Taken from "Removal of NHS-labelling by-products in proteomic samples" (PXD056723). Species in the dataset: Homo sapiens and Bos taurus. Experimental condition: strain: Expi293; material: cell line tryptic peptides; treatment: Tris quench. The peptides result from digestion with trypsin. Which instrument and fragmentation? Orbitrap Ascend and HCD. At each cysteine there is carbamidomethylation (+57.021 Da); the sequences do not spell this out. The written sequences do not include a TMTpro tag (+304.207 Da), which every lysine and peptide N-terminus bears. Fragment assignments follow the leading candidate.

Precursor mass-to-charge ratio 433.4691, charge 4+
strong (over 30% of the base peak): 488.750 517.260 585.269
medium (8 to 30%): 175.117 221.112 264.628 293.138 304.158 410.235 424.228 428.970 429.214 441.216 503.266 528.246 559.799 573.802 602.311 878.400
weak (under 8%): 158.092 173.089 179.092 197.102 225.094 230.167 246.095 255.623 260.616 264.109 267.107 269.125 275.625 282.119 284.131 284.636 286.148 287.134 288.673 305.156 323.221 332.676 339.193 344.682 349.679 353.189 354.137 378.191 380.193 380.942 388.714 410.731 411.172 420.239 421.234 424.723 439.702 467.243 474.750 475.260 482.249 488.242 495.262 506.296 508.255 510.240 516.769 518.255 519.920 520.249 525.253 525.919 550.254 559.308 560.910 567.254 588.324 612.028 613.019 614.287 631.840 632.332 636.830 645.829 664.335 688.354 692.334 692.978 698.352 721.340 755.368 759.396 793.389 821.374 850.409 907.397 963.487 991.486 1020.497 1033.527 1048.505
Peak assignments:
y(1)+: 175.117
y(2)+: 304.158
y(3)+: 441.216
y(3)++: 221.112
y(4)+: 528.246
y(4)++: 264.628
y(5)+: 585.269
y(5)++: 293.138
y(6)+: 698.352
y(6)++: 349.679
y(7)+: 755.368
y(7)++: 378.191
b(1)+: 420.239
b(2)++: 288.673
b(3)++: 353.189
b(4)++: 388.714
b(5)++: 424.228
b(6)++: 488.750
b(7)++: 517.260
b(8)++: 573.802
b(9)++: 602.311
b(10)++: 645.829
y(1)-NH3+: 158.092
y(2)-H2O+: 286.148
y(2)-NH3+: 287.134
y(4)-H2O+: 510.240
y(4)-H2O++: 255.623
y(5)-H2O+: 567.254
y(5)-H2O++: 284.131
b(2)-NH3+: 559.308
b(3)-NH3+: 688.354
b(3)-NH3++: 344.682
b(4)-NH3+: 759.396
b(4)-NH3++: 380.193
b(7)-H2O++: 508.255
b(10)-H2O++: 636.830
parent-H2O++++: 428.970
parent-NH3++++: 429.214
int GSH-H2O: 264.109
int HE: 267.107
int GSH: 282.119
int SHE: 354.137
Best candidate: DREAAEGLGSHER [0.99]
Molecular formula: C64[13C]7H116N22[15N]2O26 | Theoretical neutral mass: 1729.8668 Da | Share of listed intensity explained: 71% | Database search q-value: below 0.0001 | From protein: Calpain-2 catalytic subunit (CAPN2, Q27971) | Protein positions: 11-23 | Order not shown by the fragments: none